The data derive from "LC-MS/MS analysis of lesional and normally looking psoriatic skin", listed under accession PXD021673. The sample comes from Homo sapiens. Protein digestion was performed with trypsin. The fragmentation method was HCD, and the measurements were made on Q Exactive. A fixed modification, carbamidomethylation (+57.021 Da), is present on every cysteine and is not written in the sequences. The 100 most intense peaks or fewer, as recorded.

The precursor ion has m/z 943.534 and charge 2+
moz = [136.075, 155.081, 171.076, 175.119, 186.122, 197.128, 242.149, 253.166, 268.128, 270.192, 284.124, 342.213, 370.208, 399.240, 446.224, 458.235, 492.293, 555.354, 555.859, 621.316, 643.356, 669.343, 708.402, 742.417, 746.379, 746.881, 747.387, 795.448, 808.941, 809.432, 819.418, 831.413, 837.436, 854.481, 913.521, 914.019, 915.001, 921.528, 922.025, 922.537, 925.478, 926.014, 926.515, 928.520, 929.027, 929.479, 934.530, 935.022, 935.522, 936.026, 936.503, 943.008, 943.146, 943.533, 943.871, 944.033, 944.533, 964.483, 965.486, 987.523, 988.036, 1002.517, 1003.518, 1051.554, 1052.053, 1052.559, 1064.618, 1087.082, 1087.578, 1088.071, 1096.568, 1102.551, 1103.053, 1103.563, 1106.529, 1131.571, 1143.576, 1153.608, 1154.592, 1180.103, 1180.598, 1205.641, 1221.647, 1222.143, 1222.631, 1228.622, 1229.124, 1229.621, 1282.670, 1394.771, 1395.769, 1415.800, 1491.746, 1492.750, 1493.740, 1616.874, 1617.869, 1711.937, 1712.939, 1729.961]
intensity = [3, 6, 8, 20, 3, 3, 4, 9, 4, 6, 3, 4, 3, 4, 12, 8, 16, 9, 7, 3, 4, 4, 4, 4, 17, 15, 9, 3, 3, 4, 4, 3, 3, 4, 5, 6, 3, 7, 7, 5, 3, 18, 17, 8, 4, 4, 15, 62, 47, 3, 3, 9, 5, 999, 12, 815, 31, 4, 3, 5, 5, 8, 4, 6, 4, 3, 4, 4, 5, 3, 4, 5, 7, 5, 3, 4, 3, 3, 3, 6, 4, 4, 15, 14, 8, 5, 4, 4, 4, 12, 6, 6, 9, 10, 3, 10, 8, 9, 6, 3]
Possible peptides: {"LRGGSPLNTGKALEFVAR": "90%"}
Mods: none
Calculated mass: 1885.0534 Da
Bond coverage: 5 of 17
From protein: Collagen alpha-3(VI) chain (COL6A3, P12111)
Species: Homo sapiens
Observed mass: 1885.053 Da
Stretches of unproven order: L1-R2, G3-S5, P6-N8, T9-E14, F15-A17
Ions assigned: 943.533 precursor++, 944.033 precursor++ 13C, 935.022 precursor-NH3++, 935.522 precursor-NH3++ 13C, 944.533 precursor++ 13C2, 175.119 y1, 492.293 y4, 934.530 precursor-H2O++, 1394.771 b14, 1616.874 y16, 1711.937 b17, 253.166 b2-NH3, 1617.869 y16 13C, 1712.939 b17 13C, 270.192 b2, 1415.800 y13, 1395.769 b14 13C, 708.402 y13++, 936.026 precursor-NH3++ 13C2, 795.448 b8, 808.941 y16++